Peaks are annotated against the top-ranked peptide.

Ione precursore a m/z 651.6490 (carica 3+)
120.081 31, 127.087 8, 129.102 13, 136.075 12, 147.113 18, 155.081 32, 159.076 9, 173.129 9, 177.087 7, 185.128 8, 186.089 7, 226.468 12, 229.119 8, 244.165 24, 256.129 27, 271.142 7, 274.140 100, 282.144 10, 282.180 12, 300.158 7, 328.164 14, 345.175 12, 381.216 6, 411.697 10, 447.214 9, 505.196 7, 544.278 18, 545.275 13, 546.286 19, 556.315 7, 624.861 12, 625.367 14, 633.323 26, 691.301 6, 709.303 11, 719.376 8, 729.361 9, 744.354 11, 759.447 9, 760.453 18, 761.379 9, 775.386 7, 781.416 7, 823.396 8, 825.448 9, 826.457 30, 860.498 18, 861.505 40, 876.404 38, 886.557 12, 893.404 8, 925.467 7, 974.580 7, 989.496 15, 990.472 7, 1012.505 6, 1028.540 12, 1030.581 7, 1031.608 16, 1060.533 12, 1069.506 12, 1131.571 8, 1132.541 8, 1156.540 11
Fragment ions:
147.113	y1
244.165	y2
546.286	y6
633.323	y7
761.379	y8
876.404	y9
989.496	y10
1060.533	y11
1131.571	y12
545.275	y17 3+
709.303	b7
893.404	b9
129.102	y1-H2O
744.354	y8-NH3
300.158	ALD internal
120.081	imm(F)
Ranked matches:
1. MTSGQGFIAALDQSGGSTPK (very high, 99%)
Mods: none
Monoisotopic mass: 1951.9309 Da
Precursor error: -3.0 ppm
Precursor neutral mass: 1951.925 Da
Probable second peptide in the scan: AAQGITGPLFIGR (2+), giving b3 271.142, b4 328.164, y7 759.447, y8 860.498

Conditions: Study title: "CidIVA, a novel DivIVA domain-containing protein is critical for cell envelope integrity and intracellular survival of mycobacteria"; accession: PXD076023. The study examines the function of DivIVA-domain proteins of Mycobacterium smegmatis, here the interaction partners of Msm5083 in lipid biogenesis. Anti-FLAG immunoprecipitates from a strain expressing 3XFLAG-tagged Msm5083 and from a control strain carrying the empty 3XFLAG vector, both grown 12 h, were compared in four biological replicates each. The sample: organism: Mycobacterium smegmatis; material: cell lysate immunoprecipitate; treatment: anti-FLAG pull-down; time: 12 h growth. Proteins were proteolysed with trypsin. Fragmentation: HCD; instrument: orbitrap.